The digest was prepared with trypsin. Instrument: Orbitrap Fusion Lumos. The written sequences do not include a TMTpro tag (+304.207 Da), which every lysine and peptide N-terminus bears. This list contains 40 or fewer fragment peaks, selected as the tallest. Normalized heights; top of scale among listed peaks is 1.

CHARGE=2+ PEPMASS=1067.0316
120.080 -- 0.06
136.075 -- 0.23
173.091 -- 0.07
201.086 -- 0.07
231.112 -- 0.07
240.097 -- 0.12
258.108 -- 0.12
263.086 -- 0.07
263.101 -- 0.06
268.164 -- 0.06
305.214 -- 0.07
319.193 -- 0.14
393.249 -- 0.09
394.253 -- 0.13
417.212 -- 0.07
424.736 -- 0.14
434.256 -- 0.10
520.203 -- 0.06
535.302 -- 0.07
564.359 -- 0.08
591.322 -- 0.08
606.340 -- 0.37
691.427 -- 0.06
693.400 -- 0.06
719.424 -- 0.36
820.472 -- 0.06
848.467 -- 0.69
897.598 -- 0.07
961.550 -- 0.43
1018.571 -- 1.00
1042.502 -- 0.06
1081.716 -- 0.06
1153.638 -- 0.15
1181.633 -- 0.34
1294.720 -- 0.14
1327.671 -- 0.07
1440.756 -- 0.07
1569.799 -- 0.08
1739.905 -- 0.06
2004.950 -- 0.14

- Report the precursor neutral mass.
  Evaluating 2 × (m/z − 1.00728) gives 2132.049 Da.

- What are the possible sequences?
  ETAIELGYLTAEQFDE (secure, 99%)

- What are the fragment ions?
  - imm. F, 120.08
- imm. Y, 136.08
- TA internal, 173.09
- AE internal, 201.09
- EQ-H2O internal, 240.10
- EQ internal, 258.11
- y2, 263.09
- FD internal, 263.10
- whole tag, 305.21
- b1, 434.26
- y4-H2O, 520.20
- b2, 535.30
- b3, 606.34
- a4, 691.43
- b4, 719.42
- a5, 820.47
- b5, 848.47
- b6, 961.55
- b7, 1018.57
- a8, 1153.64
- b8, 1181.63
- b9, 1294.72

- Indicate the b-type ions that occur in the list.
  b1, b2, b3, b4, b5, b6, b7, b8 and b9.

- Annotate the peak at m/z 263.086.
  Ion y2 is the peak at m/z 263.086: the last 2 residues (DE), charge 1+.